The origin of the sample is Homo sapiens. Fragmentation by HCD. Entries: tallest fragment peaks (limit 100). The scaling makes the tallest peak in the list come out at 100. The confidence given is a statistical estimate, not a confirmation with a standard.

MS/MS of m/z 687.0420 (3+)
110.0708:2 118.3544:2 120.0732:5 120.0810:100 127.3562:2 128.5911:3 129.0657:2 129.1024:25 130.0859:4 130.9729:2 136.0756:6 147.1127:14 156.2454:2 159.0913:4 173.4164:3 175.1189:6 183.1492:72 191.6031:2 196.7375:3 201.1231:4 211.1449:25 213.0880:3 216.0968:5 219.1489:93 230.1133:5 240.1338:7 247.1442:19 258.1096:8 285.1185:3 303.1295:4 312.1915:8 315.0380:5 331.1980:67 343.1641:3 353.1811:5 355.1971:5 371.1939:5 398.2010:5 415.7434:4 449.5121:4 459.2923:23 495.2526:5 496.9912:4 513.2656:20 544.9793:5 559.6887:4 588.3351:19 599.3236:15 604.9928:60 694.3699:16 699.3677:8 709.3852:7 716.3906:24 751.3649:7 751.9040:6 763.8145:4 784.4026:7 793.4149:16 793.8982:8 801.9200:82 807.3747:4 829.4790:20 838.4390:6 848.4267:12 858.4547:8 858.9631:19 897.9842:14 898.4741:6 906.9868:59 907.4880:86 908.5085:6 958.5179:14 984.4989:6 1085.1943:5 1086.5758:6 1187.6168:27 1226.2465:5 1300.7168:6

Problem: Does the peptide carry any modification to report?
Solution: No modification to report.

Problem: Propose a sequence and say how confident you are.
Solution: FVPITNSLTQELQEKPSK, probability 99%

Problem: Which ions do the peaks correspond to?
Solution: y1 = 147.11; y3 = 331.20; y4 = 459.29; y5 = 588.34; y6 = 716.39; y7 = 829.48; y8 = 958.52; y9 = 1086.58; y10 = 1187.62; y11 = 1300.72; y12 2+ = 694.37; y14 2+ = 801.92; y15 2+ = 858.45; y16 2+ = 906.99; y16 3+ = 604.99; b2 = 247.14; y1-H2O = 129.10; y1-NH3 = 130.09; y6-NH3 = 699.37; y14-NH3 2+ = 793.41; y16-H2O 2+ = 897.98; y16-NH3 2+ = 898.47; a2 = 219.15; internal-PI-CO = 183.15; internal-SL = 201.12; internal-PI = 211.14; internal-TN = 216.10; internal-TQ = 230.11; internal-QE = 258.11; internal-TNS-H2O = 285.12; internal-TNS = 303.13; internal-PIT = 312.19; internal-QEL-H2O = 353.18; internal-EKP = 355.20; internal-QEL = 371.19; internal-PITNS = 513.27; immonium F = 120.08; y16 2+ isotope = 907.49